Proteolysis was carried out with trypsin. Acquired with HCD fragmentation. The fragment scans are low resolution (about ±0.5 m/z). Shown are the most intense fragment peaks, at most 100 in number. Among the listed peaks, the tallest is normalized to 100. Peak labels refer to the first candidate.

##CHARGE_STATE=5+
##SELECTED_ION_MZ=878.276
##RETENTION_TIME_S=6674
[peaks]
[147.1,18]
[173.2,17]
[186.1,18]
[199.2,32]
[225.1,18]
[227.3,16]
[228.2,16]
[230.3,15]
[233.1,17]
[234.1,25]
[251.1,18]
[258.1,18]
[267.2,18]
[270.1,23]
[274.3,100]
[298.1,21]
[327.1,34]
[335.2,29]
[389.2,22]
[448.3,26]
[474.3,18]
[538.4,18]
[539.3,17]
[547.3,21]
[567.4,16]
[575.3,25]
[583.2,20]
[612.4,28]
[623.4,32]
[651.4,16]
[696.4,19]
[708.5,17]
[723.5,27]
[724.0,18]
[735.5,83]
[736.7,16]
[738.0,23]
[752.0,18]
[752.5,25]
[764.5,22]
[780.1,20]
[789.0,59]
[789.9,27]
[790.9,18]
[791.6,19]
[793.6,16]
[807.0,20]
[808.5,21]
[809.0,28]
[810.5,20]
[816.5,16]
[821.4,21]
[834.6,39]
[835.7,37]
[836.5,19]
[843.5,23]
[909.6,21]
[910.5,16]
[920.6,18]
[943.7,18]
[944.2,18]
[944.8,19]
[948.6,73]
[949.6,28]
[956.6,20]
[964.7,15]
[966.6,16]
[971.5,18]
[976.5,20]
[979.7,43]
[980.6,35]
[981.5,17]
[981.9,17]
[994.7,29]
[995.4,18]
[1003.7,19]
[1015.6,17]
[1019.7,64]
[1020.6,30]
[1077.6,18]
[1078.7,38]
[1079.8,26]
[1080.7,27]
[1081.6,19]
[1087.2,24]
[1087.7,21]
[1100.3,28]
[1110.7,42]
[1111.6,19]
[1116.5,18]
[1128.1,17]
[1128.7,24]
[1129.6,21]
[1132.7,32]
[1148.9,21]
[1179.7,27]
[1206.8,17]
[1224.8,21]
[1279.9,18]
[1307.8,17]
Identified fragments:
| m/z | ion |
|---|---|
| 147.1 | y1 |
| 199.2 | a2 |
| 227.3 | b2 |
| 234.1 | y2 |
| 274.3 | y5 2+ |
| 448.3 | y4 |
| 538.4 | b5 |
| 547.3 | y5 |
| 651.4 | b6 |
| 735.5 | y7 |
| 736.7 | y7 iso1 |
| 752.0 | b13 2+ |
| 764.5 | b7 |
| 808.5 | b14 2+ |
| 816.5 | y8-H2O or y23 3+ |
| 834.6 | y8 |
| 948.6 | y9 |
| 949.6 | y9 iso1 |
| 971.5 | b17 2+ |
| 1019.7 | y10 |
| 1020.6 | y10 iso1 |
| 1132.7 | y11 |
| 1148.9 | b11 |
| 1179.7 | b21 2+ |
Assignment: LLSHSLLVTLAC(+57.02)H(+57.02)LPNDFTPAVHASLDKFLANVSTVLTSK [30%]; or LLSHSLLVTLAC(+57.02)HLPNDFTPAVH(+57.02)ASLDKFLANVSTVLTSK [20%]; or LLSHSLLVTLAC(+57.02)HLPNDFTPAVHASLD(+57.02)KFLANVSTVLTSK [5%]; or something else [45%]
Localization is not certain.
Observed mass: 4386.344 Da